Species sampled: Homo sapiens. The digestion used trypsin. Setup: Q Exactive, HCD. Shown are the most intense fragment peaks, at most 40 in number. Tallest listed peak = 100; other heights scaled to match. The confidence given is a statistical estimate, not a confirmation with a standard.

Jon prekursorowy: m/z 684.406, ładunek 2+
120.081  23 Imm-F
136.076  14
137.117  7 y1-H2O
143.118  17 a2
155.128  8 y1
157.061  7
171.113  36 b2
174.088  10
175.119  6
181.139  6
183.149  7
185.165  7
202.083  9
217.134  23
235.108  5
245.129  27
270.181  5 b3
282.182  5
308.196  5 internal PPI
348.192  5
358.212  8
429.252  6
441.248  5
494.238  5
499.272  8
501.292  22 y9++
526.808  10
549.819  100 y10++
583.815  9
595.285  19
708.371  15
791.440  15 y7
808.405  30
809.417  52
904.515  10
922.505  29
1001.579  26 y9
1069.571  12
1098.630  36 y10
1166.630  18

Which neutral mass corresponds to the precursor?
First m/z − 1.00728, then × 2: 1366.797 Da.

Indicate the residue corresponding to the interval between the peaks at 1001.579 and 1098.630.
The difference is 97.051, which corresponds to proline (P), residue mass 97.053.

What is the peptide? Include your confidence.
{"AVVPPISLSTTFK[+8.0142]": "99%"}